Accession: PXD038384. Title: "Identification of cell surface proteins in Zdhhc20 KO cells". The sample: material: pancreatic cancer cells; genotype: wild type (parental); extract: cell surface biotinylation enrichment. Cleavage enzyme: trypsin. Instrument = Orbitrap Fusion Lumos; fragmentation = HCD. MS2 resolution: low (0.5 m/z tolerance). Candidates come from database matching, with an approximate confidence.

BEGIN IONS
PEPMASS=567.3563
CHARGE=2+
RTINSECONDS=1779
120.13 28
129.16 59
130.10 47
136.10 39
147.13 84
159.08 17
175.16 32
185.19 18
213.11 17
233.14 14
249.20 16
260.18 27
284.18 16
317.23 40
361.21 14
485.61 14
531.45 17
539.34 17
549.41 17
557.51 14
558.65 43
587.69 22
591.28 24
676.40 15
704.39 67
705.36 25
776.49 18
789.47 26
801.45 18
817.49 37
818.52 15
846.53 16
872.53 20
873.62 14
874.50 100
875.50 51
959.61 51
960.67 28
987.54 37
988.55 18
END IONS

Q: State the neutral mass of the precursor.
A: Neutral mass = 2 × (m/z − 1.00728) = 1132.698 Da.

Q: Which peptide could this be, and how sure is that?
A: RIAYSLLGLK
Assignment confidence: confident, 99%
Alternative assignments: none

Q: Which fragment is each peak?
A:
m/z 129.16: a1
m/z 136.10: immonium Y
m/z 147.13: y1
m/z 260.18: y2
m/z 317.23: y3
m/z 558.65: p-H2O²⁺
m/z 591.28: b5
m/z 676.40: a6
m/z 704.39: b6
m/z 705.36: b6 M+1
m/z 776.49: y7-NH3
m/z 789.47: a7
m/z 817.49: b7
m/z 818.52: b7 M+1
m/z 846.53: y8-H2O or a8
m/z 874.50: b8
m/z 875.50: b8 M+1
m/z 987.54: b9
m/z 988.55: b9 M+1